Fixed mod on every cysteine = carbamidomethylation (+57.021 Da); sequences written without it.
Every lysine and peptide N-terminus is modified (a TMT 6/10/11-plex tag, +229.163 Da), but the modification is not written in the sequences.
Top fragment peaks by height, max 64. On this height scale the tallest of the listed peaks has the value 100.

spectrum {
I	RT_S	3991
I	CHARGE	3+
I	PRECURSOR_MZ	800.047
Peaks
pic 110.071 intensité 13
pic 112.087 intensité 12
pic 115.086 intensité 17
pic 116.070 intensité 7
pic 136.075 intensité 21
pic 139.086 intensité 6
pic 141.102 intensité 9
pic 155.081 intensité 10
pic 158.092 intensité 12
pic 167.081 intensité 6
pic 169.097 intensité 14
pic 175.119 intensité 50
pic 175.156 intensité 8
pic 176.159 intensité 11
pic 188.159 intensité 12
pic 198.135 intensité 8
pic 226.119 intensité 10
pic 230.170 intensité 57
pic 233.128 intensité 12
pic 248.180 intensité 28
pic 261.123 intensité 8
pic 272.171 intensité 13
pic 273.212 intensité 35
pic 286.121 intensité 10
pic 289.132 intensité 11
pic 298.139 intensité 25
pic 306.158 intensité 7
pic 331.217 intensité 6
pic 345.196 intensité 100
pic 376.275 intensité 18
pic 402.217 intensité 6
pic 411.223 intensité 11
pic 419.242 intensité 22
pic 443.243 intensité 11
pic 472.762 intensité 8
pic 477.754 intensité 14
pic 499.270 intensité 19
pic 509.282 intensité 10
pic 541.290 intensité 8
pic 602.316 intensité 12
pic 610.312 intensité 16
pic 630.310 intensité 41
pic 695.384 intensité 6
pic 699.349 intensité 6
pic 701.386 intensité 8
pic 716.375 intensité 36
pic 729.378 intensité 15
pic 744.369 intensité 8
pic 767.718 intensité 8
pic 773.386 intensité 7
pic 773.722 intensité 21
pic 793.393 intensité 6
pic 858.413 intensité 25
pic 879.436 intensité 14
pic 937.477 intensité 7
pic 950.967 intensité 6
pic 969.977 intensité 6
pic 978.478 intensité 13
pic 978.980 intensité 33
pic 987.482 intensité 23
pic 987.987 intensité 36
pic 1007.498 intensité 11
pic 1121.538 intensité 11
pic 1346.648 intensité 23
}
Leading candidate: DPGMVRS(ph)PQNQYPAELMR
Probability: 99%
Modified residues: phosphorylation on S7; Calculated monoisotopic mass: 2397.1173 Da; Matched intensity: 61%; Bonds covered: 13 of 17; Species: Homo sapiens
Labelled peaks:
b1: 345.20
tag ion: 230.17
y1: 175.12
b4: 630.31
y6: 716.38
PAE internal: 298.14
y11: 1346.65
y3: 419.24
Y immonium: 136.08
b3: 499.27
b5: 729.38
PA internal: 169.10
b7-H3PO4++: 477.75
y7: 879.44
y17-H3PO4++: 978.48
a4: 602.32
y1-NH3: 158.09
YP-CO internal: 233.13
R-NH3 immonium: 112.09
PAEL internal: 411.22
y2-NH3: 289.13
y8: 1007.50
b6++: 443.24
y9: 1121.54
PG internal: 155.08
PGM internal: 286.12
PQ internal: 226.12
PA-CO internal: 141.10
a5: 701.39
PGMVR internal: 541.29
YP internal: 261.12
y2: 306.16
y3-NH3: 402.22
y6-NH3: 699.35

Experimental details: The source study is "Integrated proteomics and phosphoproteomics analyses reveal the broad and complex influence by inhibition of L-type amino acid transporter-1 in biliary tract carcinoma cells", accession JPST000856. Biological source: Homo sapiens. The sample: strain: KKU-213; material: biliary tract cancer cells; extract: IMAC phosphopeptide enrichment. The enzyme used for digestion was trypsin. Note that the instrument was Q Exactive.